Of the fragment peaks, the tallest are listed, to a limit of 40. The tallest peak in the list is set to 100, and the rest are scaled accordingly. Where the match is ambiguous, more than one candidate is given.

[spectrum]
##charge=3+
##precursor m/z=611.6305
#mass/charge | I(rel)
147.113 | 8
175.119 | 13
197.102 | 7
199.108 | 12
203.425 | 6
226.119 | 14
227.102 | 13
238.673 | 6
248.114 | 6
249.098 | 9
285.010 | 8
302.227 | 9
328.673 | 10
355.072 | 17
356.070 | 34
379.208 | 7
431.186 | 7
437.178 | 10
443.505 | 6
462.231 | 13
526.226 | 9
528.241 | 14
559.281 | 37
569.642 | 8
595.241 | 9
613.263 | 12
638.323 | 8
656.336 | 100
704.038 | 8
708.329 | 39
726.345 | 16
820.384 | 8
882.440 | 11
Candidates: {"ETSHASLPQPEPPGGGGSK": 0.90}
Chemical formula: C77H121N23O29; Error: -0.2 ppm; Explained intensity: 65%; Bond coverage: 8 of 18; From protein: Transcription factor 20 (TCF20, Q9UGU0); Precursor neutral mass: 1831.870 Da
Assignments: y1+ = 147.113; y6+ = 462.231; y7+ = 559.281; y8+ = 656.336; y8++ = 328.673; y10+ = 882.440; b5+ = 526.226; b6+ = 613.263; b7+ = 726.345; y8-H2O+ = 638.323; b4-H2O+ = 437.178; b6-H2O+ = 595.241; b7-H2O+ = 708.329; int(PE-CO) = 199.108; int(PQ) = 226.119; int(PE) = 227.102

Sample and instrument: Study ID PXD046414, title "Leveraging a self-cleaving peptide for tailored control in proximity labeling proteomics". Sample species: Homo sapiens. Sample conditions: material: cells; extract: streptavidin pull-down of biotinylated proteins. Proteolytic enzyme: trypsin. The measurements were made on Q Exactive HF. Processing: isotope clusters collapsed and converted to charge 1; other peaks left as measured.